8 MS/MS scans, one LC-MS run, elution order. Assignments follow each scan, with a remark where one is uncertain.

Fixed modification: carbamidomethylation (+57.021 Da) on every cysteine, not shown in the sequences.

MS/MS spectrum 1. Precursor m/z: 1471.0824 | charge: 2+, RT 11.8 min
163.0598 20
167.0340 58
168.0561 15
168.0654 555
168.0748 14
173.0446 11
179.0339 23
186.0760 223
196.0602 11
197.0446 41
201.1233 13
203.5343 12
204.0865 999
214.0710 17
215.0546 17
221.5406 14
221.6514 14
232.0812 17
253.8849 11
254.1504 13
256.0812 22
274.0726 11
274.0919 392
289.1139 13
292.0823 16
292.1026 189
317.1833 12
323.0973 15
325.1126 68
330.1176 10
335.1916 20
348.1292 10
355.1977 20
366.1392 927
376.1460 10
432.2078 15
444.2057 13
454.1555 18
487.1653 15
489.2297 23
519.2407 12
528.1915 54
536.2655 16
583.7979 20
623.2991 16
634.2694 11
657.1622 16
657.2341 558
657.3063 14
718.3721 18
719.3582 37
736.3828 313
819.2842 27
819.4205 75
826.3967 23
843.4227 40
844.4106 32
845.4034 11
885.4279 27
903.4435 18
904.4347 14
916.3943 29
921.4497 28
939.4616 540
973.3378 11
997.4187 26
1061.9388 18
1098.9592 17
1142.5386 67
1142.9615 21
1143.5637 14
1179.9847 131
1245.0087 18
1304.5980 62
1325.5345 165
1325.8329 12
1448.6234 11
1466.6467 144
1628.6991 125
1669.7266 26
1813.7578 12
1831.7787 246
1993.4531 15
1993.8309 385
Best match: LSSN[Glycan:HexNAc4Hex5NeuAc2]STK, 90%
Molecular formula: C113H189N15O74
Intensity explained: 72%
Neutral mass: 2940.150 Da
Ions assigned: 204.0865 is HexNAc, 366.1392 is HexHexNAc, 657.2341 is HexHexNAcNeuAc, 168.0654 is HexNAc-2H2O, 939.4616 is Y1, 274.0919 is NeuAc-H2O, 736.3828 is Y0, 186.0760 is HexNAc-H2O, 292.1026 is NeuAc, 1466.6467 is Y4, 1628.6991 is Y5, 1142.5386 is Y2, 1304.5980 is Y3, 528.1915 is Hex2HexNAc, 489.2297 is b5, 335.1916 is y3, 536.2655 is y5, 623.2991 is y6, 432.2078 is y4-NH3, 289.1139 is internal-SSN, 201.1233 is b2, 519.2407 is y5-NH3, 317.1833 is y3-H2O, 376.1460 is internal-SSNS

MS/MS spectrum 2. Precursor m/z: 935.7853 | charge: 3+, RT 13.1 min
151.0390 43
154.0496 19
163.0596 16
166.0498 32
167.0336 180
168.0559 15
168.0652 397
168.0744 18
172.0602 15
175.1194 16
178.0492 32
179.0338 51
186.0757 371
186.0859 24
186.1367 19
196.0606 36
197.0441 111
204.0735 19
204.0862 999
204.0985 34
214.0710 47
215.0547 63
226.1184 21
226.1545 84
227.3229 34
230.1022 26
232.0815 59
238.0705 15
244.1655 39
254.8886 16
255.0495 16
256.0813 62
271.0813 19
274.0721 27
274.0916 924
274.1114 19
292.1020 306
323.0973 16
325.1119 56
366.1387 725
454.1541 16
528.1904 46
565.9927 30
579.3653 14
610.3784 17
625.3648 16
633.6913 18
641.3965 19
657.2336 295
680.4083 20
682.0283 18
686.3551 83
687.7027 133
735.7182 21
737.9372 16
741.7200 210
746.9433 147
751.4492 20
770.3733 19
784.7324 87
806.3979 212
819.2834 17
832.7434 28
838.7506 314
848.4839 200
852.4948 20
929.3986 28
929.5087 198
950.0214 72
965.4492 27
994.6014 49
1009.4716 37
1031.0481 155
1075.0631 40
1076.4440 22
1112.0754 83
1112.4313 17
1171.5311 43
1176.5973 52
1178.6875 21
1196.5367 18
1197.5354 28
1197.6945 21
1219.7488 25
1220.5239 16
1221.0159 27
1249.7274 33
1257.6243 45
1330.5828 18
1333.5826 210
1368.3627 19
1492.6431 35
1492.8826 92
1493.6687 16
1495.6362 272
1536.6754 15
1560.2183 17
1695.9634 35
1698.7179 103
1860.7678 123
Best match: none found
Neutral mass: 2804.334 Da

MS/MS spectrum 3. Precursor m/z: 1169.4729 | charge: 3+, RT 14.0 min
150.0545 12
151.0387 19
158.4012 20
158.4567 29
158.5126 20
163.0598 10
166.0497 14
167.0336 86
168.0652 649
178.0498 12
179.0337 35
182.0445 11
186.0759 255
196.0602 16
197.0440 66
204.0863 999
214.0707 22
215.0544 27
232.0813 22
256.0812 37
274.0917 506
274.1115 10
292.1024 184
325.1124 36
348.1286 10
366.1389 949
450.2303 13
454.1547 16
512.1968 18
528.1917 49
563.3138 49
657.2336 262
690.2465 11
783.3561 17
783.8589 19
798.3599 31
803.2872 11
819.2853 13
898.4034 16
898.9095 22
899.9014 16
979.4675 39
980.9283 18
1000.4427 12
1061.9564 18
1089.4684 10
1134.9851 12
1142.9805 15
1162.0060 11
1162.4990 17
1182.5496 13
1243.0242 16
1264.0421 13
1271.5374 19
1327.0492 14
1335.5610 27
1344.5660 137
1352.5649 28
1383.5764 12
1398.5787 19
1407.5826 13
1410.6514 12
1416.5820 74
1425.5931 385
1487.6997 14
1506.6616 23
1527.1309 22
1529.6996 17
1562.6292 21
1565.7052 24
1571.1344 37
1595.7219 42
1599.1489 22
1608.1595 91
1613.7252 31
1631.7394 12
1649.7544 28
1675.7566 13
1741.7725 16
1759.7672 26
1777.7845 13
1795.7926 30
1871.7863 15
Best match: not identified
Neutral mass: 3505.397 Da

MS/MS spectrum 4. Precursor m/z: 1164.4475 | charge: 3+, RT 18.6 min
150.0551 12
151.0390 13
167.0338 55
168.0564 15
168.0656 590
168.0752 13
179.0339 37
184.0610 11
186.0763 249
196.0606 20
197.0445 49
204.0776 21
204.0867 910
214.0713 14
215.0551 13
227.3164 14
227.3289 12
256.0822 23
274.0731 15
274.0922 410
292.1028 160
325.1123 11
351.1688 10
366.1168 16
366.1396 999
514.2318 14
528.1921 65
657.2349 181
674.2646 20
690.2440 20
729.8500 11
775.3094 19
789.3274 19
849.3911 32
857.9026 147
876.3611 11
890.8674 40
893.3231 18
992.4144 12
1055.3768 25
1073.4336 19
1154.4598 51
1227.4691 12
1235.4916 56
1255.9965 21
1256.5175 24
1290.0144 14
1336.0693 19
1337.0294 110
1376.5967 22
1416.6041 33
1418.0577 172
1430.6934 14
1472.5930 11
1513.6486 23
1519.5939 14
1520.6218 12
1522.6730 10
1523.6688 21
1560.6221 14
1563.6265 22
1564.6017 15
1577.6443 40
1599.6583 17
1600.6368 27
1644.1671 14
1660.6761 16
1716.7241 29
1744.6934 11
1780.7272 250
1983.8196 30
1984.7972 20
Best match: ISEEN[Glycan:HexNAc4Hex5NeuAc1]ETTCYM[Oxidation]GK, 90%
Molecular formula: C136H219N21O80S2
Intensity explained: 76%
Neutral mass: 3490.321 Da
Ions assigned: 366.1396 is HexHexNAc, 204.0867 is HexNAc, 168.0656 is HexNAc-2H2O, 274.0922 is NeuAc-H2O, 1780.7272 is Y1, 186.0763 is HexNAc-H2O, 657.2349 is HexHexNAcNeuAc, 292.1028 is NeuAc, 528.1921 is Hex2HexNAc, 1235.4916 is Y5 2+, 1154.4598 is Y4 2+, 1577.6443 is Y0, 890.8674 is Y1 2+, 1983.8196 is Y2, 674.2646 is y5, 789.3274 is Y0 2+, 1073.4336 is Y3 2+, 775.3094 is y6, 514.2318 is y4, 1227.4691 is b10, 992.4144 is Y2 2+, 876.3611 is y7, 351.1688 is y3

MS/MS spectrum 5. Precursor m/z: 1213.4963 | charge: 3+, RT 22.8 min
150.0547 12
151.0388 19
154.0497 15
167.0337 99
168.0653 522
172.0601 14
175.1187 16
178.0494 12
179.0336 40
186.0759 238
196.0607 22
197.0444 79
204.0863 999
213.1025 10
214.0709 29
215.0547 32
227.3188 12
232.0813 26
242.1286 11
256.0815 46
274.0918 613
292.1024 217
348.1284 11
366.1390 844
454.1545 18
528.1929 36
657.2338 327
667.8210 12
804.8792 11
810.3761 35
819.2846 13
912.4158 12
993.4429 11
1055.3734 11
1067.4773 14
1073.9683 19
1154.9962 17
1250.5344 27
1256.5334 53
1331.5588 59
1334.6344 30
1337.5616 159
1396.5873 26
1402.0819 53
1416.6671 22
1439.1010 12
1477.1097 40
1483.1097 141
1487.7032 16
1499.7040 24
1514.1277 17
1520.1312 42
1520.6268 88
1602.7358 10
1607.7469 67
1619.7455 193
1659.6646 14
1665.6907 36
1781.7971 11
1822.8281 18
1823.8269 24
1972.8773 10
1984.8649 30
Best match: no peptide assigned
Neutral mass: 3637.467 Da

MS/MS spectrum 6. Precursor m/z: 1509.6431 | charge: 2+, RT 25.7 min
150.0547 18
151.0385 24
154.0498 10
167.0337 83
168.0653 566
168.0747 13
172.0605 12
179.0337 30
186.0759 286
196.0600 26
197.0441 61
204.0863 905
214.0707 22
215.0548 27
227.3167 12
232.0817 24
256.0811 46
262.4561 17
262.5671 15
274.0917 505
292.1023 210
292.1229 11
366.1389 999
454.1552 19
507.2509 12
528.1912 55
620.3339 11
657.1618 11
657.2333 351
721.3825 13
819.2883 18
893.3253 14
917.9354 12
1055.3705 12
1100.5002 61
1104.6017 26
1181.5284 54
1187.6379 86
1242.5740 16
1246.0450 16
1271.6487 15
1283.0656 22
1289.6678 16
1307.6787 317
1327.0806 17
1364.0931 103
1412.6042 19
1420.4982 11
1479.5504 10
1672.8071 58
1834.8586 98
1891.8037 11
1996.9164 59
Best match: GLN[Glycan:HexNAc4Hex5NeuAc1]VTLSSTGR, 90%
Molecular formula: C118H200N20O70
Intensity explained: 82%
Neutral mass: 3017.272 Da
Ions assigned: 366.1389 is HexHexNAc, 204.0863 is HexNAc, 168.0653 is HexNAc-2H2O, 274.0917 is NeuAc-H2O, 657.2333 is HexHexNAcNeuAc, 1307.6787 is Y1, 186.0759 is HexNAc-H2O, 292.1023 is NeuAc, 1834.8586 is Y4, 1996.9164 is Y5, 1672.8071 is Y3, 528.1912 is Hex2HexNAc, 1104.6017 is Y0, 721.3825 is y7, 917.9354 is Y4 2+, 507.2509 is y5, 620.3339 is y6

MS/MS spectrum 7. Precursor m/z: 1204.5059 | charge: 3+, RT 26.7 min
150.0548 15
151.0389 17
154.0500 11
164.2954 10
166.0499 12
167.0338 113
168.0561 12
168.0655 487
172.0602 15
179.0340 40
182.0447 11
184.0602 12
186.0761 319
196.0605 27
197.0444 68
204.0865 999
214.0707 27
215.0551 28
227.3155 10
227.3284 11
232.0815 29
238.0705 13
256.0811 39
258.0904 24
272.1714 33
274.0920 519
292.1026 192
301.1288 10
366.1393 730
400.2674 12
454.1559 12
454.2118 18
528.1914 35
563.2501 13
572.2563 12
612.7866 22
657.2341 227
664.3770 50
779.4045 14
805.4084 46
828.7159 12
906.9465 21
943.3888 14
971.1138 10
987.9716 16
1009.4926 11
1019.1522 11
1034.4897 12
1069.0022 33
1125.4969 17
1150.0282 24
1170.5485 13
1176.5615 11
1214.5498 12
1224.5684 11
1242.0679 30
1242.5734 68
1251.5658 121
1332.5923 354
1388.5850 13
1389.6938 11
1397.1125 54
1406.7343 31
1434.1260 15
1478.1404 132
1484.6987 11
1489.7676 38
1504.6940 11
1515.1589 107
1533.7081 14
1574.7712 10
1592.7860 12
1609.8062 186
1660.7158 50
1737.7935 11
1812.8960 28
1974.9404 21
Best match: GLN[Glycan:HexNAc4Hex5NeuAc2]LTEDTYKPR, 90%
Molecular formula: C145H235N23O82
Intensity explained: 69%
Neutral mass: 3610.496 Da
Ions assigned: 204.0865 is HexNAc, 366.1393 is HexHexNAc, 274.0920 is NeuAc-H2O, 168.0655 is HexNAc-2H2O, 186.0761 is HexNAc-H2O, 657.2341 is HexHexNAcNeuAc, 292.1026 is NeuAc, 1609.8062 is Y1, 664.3770 is y5, 805.4084 is Y1 2+, 528.1914 is Hex2HexNAc, 272.1714 is y2, 1069.0022 is Y4 2+, 1406.7343 is Y0, 1812.8960 is Y2, 1150.0282 is Y5 2+, 1974.9404 is Y3, 906.9465 is Y2 2+, 987.9716 is Y3 2+, 779.4045 is y6, 400.2674 is y3, 1009.4926 is y8

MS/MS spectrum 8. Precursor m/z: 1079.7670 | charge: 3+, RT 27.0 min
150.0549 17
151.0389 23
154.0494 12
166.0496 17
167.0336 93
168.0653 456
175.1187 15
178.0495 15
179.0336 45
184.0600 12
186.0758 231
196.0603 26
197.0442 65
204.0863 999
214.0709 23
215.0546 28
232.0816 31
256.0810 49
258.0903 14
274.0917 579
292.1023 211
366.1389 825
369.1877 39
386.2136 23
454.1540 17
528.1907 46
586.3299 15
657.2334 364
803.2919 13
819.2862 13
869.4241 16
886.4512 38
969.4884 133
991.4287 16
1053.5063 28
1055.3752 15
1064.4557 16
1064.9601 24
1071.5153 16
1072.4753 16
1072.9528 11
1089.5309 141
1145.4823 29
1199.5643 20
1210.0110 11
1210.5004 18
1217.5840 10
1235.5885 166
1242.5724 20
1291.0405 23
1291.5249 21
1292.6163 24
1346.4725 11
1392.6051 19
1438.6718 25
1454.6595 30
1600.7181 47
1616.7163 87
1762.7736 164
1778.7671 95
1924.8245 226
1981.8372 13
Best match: N[Glycan:HexNAc4Hex5Fuc1NeuAc2]WSLPNR, 90%
Molecular formula: C129H205N19O76
Intensity explained: 75%
Neutral mass: 3236.279 Da
Ions assigned: 204.0863 is HexNAc, 366.1389 is HexHexNAc, 274.0917 is NeuAc-H2O, 168.0653 is HexNAc-2H2O, 657.2334 is HexHexNAcNeuAc, 186.0758 is HexNAc-H2O, 292.1023 is NeuAc, 1235.5885 is Y1+Fuc, 1089.5309 is Y1, 1778.7671 is Y5, 1616.7163 is Y4, 528.1907 is Hex2HexNAc, 369.1877 is y3-NH3, 886.4512 is Y0, 1454.6595 is Y3, 1438.6718 is Y2+Fuc, 1292.6163 is Y2, 386.2136 is y3, 586.3299 is y5, 175.1187 is y1

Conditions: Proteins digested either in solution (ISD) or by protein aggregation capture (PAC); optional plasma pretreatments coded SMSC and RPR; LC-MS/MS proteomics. Experimental condition: material: plasma. The protease used was trypsin. Note that fragmentation was by HCD.